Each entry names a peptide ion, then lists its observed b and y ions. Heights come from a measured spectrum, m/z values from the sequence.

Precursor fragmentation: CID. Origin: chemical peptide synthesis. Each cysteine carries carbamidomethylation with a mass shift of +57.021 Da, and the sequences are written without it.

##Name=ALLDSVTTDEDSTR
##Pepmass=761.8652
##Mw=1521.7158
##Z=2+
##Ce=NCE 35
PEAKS
1348.611   2 [b(13)]
1338.602   4 [y(12)]
1247.564   2 [b(12)]
1225.518   19 [y(11)]
1160.532   7 [b(11)]
1110.491   16 [y(10)]
1045.505   5 [b(10)]
1023.459   17 [y(9)]
924.391   100 [y(8)]
916.462   5 [b(9)]
823.343   34 [y(7)]
801.435   5 [b(8)]
726.347   1 [y(13)^2]
722.295   27 [y(6)]
700.388   11 [b(7)]
669.805   27 [y(12)^2]
613.263   1 [y(11)^2]
607.268   8 [y(5)]
599.340   23 [b(6)]
555.749   1 [y(10)^2]
500.271   5 [b(5)]
478.226   9 [y(4)]
462.699   1 [y(8)^2]
413.239   7 [b(4)]
363.199   4 [y(3)]
298.213   3 [b(3)]
276.167   1 [y(2)]
//

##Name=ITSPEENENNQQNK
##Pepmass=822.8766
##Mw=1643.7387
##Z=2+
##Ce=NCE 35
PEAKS
1531.662   1 [y(13)]
1498.641   3 [b(13)]
1430.614   6 [y(12)]
1384.598   2 [b(12)]
1343.582   11 [y(11)]
1256.539   4 [b(11)]
1246.529   3 [y(10)]
1128.480   1 [b(10)]
1117.487   12 [y(9)]
1014.437   2 [b(9)]
988.444   18 [y(8)]
900.395   3 [b(8)]
874.401   6 [y(7)]
771.352   3 [b(7)]
766.335   7 [y(13)^2]
745.359   11 [y(6)]
715.811   84 [y(12)^2]
672.295   100 [y(11)^2]
657.309   4 [b(6)]
631.316   8 [y(5)]
623.768   1 [y(10)^2]
528.266   2 [b(5)]
517.273   5 [y(4)]
399.224   1 [b(4)]
389.214   3 [y(3)]
302.171   1 [b(3)]
261.156   2 [y(2)]
//

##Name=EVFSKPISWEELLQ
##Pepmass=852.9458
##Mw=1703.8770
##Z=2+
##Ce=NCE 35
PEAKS
1558.815   85 [b(13)]
1476.773   4 [y(12)]
1445.731   91 [b(12)]
1332.647   33 [b(11)]
1329.705   10 [y(11)]
1242.673   10 [y(10)]
1203.604   26 [b(10)]
1114.578   73 [y(9)]
1074.562   44 [b(9)]
1017.525   1 [y(8)]
904.441   40 [y(7)]
888.483   19 [b(8)]
817.409   26 [y(6)]
801.451   63 [b(7)]
788.424   4 [y(13)^2]
779.911   79 [b(13)^2]
738.890   46 [y(12)^2]
723.369   100 [b(12)^2]
688.366   5 [b(6)]
666.827   35 [b(11)^2]
665.356   9 [y(11)^2]
631.330   24 [y(5)]
602.306   2 [b(10)^2]
591.314   40 [b(5)]
537.785   1 [b(9)^2]
502.287   9 [y(4)]
463.219   12 [b(4)]
401.229   1 [b(7)^2]
376.187   6 [b(3)]
373.245   6 [y(3)]
260.160   19 [y(2)]
//

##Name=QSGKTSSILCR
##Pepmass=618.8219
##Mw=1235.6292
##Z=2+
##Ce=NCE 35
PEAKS
1108.578   16 [y(10)]
1062.525   12 [b(10)]
1021.546   18 [y(9)]
964.524   21 [y(8)]
902.494   4 [b(9)]
836.429   100 [y(7)]
789.410   4 [b(8)]
735.382   50 [y(6)]
676.326   1 [b(7)]
648.350   25 [y(5)]
589.294   10 [b(6)]
561.318   30 [y(4)]
554.793   39 [y(10)^2]
531.766   9 [b(10)^2]
511.277   36 [y(9)^2]
502.262   15 [b(5)]
482.766   34 [y(8)^2]
448.234   26 [y(3)]
418.718   2 [y(7)^2]
401.214   8 [b(4)]
395.209   1 [b(8)^2]
368.195   3 [y(6)^2]
335.150   13 [y(2)]
324.679   3 [y(5)^2]
295.151   1 [b(6)^2]
273.119   20 [b(3)]
216.098   2 [b(2)]
175.119   3 [y(1)]
//

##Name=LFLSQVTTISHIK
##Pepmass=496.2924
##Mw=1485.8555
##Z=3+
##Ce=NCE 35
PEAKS
1113.626   1 [y(10)]
1026.594   1 [y(9)]
1003.582   1 [b(9)]
898.536   1 [y(8)]
890.498   1 [b(8)]
799.467   2 [y(7)]
789.451   1 [b(7)]
698.420   2 [y(6)]
688.403   2 [b(6)]
687.393   16 [y(12)^2]
670.882   1 [b(12)^2]
614.340   100 [b(11)^2]
613.859   100 [y(11)^2]
597.372   1 [y(5)]
589.334   1 [b(5)]
557.317   12 [y(10)^2]
513.801   1 [y(9)^2]
484.288   4 [y(4)]
461.276   1 [b(4)]
449.771   1 [y(8)^2]
400.237   1 [y(7)^2]
397.256   1 [y(3)]
374.244   1 [b(3)]
349.713   1 [y(6)^2]
299.190   1 [y(5)^2]
261.160   9 [b(2)]
260.197   1 [y(2)]
242.648   1 [y(4)^2]
199.132   1 [y(3)^2]
147.113   1 [y(1)]
//

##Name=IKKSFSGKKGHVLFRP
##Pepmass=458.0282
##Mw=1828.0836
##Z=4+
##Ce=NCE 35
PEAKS
1061.647   1 [b(10)]
953.568   1 [y(8)]
876.530   1 [b(8)]
857.517   1 [b(15)^2]
825.473   1 [y(7)]
794.460   2 [y(14)^2]
779.467   1 [b(14)^2]
768.452   1 [y(6)]
748.435   1 [b(7)]
730.412   15 [y(13)^2]
691.414   1 [b(6)]
686.896   4 [y(12)^2]
649.391   2 [b(12)^2]
631.393   4 [y(5)]
613.362   6 [y(11)^2]
604.382   1 [b(5)]
599.856   10 [b(11)^2]
572.674   46 [y(15)^3]
569.846   3 [y(10)^2]
541.335   1 [y(9)^2]
532.324   19 [y(4)]
529.975   100 [y(14)^3]
502.816   1 [b(9)^2]
487.277   12 [y(13)^3]
477.288   3 [y(8)^2]
470.958   6 [b(13)^3]
438.769   5 [b(8)^2]
433.263   27 [b(12)^3]
419.240   15 [y(3)]
413.240   5 [y(7)^2]
409.244   5 [y(11)^3]
400.240   4 [b(11)^3]
384.729   2 [y(6)^2]
380.233   2 [y(10)^3]
374.721   1 [b(7)^2]
370.281   1 [b(3)]
361.226   1 [y(9)^3]
346.211   1 [b(6)^2]
335.547   1 [b(9)^3]
318.527   1 [y(8)^3]
316.200   4 [y(5)^2]
302.694   1 [b(5)^2]
292.848   1 [b(8)^3]
272.172   1 [y(2)]
266.666   1 [y(4)^2]
256.822   1 [y(6)^3]
242.186   4 [b(2)]
231.143   1 [b(6)^3]
229.160   1 [b(4)^2]
210.124   1 [y(3)^2]
202.132   1 [b(5)^3]
//

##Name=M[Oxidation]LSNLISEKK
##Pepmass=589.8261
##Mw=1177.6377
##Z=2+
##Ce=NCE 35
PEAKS
1032.539   29 [b(9)]
1031.609   24 [y(9)]
918.525   100 [y(8)]
904.444   16 [b(8)]
831.493   39 [y(7)]
775.402   11 [b(7)]
717.451   20 [y(6)]
688.370   18 [b(6)]
604.366   33 [y(5)]
575.286   47 [b(5)]
516.773   20 [b(9)^2]
516.308   20 [y(9)^2]
491.282   62 [y(4)]
462.202   10 [b(4)]
459.766   18 [y(8)^2]
416.250   8 [y(7)^2]
404.250   7 [y(3)]
359.229   6 [y(6)^2]
348.159   6 [b(3)]
302.687   3 [y(5)^2]
275.208   31 [y(2)]
261.127   28 [b(2)]
//

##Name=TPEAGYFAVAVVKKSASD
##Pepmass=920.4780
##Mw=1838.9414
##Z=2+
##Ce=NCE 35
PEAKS
1738.901   1 [y(17)]
1641.848   5 [y(16)]
1619.879   1 [b(16)]
1548.842   1 [b(15)]
1512.806   14 [y(15)]
1461.810   10 [b(14)]
1441.769   31 [y(14)]
1384.747   16 [y(13)]
1333.715   7 [b(13)]
1221.684   78 [y(12)]
1205.620   32 [b(12)]
1106.552   44 [b(11)]
1074.615   57 [y(11)]
1007.483   30 [b(10)]
1003.578   46 [y(10)]
936.446   23 [b(9)]
904.510   64 [y(9)]
869.954   25 [y(17)^2]
853.959   92 [b(17)^2]
837.378   26 [b(8)]
833.473   45 [y(8)]
821.428   57 [y(16)^2]
810.443   100 [b(16)^2]
774.925   45 [b(15)^2]
766.341   25 [b(7)]
756.906   62 [y(15)^2]
734.404   66 [y(7)]
731.409   19 [b(14)^2]
721.388   13 [y(14)^2]
692.877   9 [y(13)^2]
667.361   7 [b(13)^2]
635.336   60 [y(6)]
619.272   19 [b(6)]
611.346   6 [y(12)^2]
537.811   2 [y(11)^2]
507.241   37 [y(5)]
502.293   8 [y(10)^2]
456.209   5 [b(5)]
399.187   8 [b(4)]
379.146   3 [y(4)]
328.150   6 [b(3)]
292.114   1 [y(3)]
//

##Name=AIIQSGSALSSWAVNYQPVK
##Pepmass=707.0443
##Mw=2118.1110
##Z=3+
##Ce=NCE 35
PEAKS
1776.891   4 [b(17)]
1648.833   3 [b(16)]
1485.770   7 [b(15)]
1371.727   24 [b(14)]
1278.648   2 [y(11)]
1272.658   19 [b(13)]
1201.621   13 [b(12)]
1191.616   2 [y(10)]
1104.584   8 [y(9)]
1024.544   2 [y(19)^2]
1015.542   16 [b(11)]
968.002   68 [y(18)^2]
928.510   32 [b(10)]
918.504   51 [y(8)]
911.460   32 [y(17)^2]
847.467   100 [y(7)]
847.431   100 [y(16)^2]
841.478   45 [b(9)]
803.915   10 [y(15)^2]
775.404   7 [y(14)^2]
748.399   76 [y(6)]
731.888   13 [y(13)^2]
728.394   14 [b(8)]
696.370   18 [y(12)^2]
657.357   19 [b(7)]
639.828   32 [y(11)^2]
634.356   48 [y(5)]
570.325   6 [b(6)]
552.795   10 [y(9)^2]
513.303   17 [b(5)]
471.293   48 [y(4)]
459.756   8 [y(8)^2]
426.271   11 [b(4)]
424.237   7 [y(7)^2]
374.703   3 [y(6)^2]
343.234   85 [y(3)]
298.213   12 [b(3)]
246.181   4 [y(2)]
236.150   1 [y(4)^2]
//

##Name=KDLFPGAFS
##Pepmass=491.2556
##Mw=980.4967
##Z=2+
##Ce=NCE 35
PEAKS
876.461   51 [b(8)]
853.409   1 [y(8)]
738.382   1 [y(7)]
729.393   70 [b(7)]
658.356   3 [b(6)]
625.298   14 [y(6)]
601.334   4 [b(5)]
504.282   89 [b(4)]
478.230   100 [y(5)]
438.734   68 [b(8)^2]
381.177   3 [y(4)]
365.200   5 [b(7)^2]
357.213   10 [b(3)]
324.155   1 [y(3)]
301.171   1 [b(5)^2]
253.118   29 [y(2)]
244.129   4 [b(2)]
//

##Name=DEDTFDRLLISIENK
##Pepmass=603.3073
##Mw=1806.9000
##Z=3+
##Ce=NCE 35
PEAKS
1305.632   1 [b(11)]
1218.600   2 [b(10)]
1200.695   1 [y(10)]
1105.516   25 [b(9)]
992.432   20 [b(8)]
929.567   1 [y(8)]
879.348   5 [b(7)]
846.944   1 [y(14)^2]
816.483   10 [y(7)]
782.422   100 [y(13)^2]
774.383   6 [b(13)^2]
724.909   21 [y(12)^2]
723.247   1 [b(6)]
709.862   7 [b(12)^2]
703.398   99 [y(6)]
674.385   21 [y(11)^2]
653.320   22 [b(11)^2]
609.804   5 [b(10)^2]
608.220   1 [b(5)]
600.851   1 [y(10)^2]
590.314   84 [y(5)]
553.262   92 [b(9)^2]
543.338   5 [y(9)^2]
503.282   24 [y(4)]
496.720   21 [b(8)^2]
465.287   1 [y(8)^2]
461.151   7 [b(4)]
440.178   2 [b(7)^2]
408.745   3 [y(7)^2]
390.198   12 [y(3)]
360.104   5 [b(3)]
352.203   14 [y(6)^2]
295.661   2 [y(5)^2]
261.156   5 [y(2)]
252.145   1 [y(4)^2]
245.077   12 [b(2)]
//

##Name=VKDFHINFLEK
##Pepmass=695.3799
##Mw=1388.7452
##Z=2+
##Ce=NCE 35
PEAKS
1290.684   1 [y(10)]
1243.647   42 [b(10)]
1162.589   100 [y(9)]
1114.604   31 [b(9)]
1047.562   62 [y(8)]
1001.520   15 [b(8)]
900.494   65 [y(7)]
854.452   13 [b(7)]
763.435   60 [y(6)]
740.409   45 [b(6)]
650.351   69 [y(5)]
645.846   74 [y(10)^2]
627.325   41 [b(5)]
622.327   28 [b(10)^2]
581.798   76 [y(9)^2]
557.806   12 [b(9)^2]
536.308   16 [y(4)]
524.285   15 [y(8)^2]
501.264   4 [b(8)^2]
490.266   14 [b(4)]
450.751   31 [y(7)^2]
389.239   12 [y(3)]
382.221   4 [y(6)^2]
343.198   19 [b(3)]
314.166   1 [b(5)^2]
276.155   10 [y(2)]
228.171   11 [b(2)]
//